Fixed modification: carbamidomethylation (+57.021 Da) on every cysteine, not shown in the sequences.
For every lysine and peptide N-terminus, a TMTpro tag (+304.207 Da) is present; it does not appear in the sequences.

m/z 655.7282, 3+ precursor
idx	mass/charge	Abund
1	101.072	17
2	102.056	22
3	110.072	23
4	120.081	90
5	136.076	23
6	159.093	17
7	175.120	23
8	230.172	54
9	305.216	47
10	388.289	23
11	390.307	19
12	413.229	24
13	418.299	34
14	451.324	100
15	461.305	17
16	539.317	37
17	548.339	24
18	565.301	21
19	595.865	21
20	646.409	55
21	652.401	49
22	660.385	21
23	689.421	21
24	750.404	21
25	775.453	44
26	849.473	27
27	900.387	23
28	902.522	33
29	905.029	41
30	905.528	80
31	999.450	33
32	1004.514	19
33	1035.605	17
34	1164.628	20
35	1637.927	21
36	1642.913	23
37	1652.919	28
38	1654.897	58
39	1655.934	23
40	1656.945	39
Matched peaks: y1 +K at 451.324, y6++ at 539.317, y7++ +I at 595.865, y8++ +E at 660.385, b1 +I at 418.299, b3 +ID at 646.409, b4 +E at 775.453, a1 at 390.307, Imm-Q at 101.072, Imm-E at 102.056, whole tag at 305.216
Rank 1: IIDEIRDLNQK (98%)
Error: +3.9 ppm
Share of listed intensity explained: 31%
Cleavages seen: 5 of 10
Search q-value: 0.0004
Observed mass: 1964.163 Da
Order not shown by the fragments: I2-D3, R6-Q10

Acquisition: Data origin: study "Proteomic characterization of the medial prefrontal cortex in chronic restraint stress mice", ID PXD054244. Sample origin: Mus musculus. Conditions of this sample: material: medial prefrontal cortex. The digestion used trypsin. Instrument for these spectra: Orbitrap Fusion Lumos.